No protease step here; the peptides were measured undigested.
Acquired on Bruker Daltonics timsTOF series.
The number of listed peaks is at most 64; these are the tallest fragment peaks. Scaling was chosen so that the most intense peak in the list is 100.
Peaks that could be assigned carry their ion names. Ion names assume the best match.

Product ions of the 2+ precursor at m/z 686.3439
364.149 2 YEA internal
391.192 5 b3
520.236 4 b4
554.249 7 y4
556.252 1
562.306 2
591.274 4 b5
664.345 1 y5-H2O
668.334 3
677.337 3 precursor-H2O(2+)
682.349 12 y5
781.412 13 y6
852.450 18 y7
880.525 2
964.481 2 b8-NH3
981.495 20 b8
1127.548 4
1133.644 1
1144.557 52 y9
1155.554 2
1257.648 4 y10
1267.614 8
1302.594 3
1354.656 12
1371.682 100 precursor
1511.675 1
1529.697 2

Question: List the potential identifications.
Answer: NIYEAVKYSER
Match confidence: 99%
Could also be: n/a

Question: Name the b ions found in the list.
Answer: b3, b4, b5 and b8.

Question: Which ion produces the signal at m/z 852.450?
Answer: The ion y7 accounts for m/z 852.450: the last 7 residues (AVKYSER), charge 1+.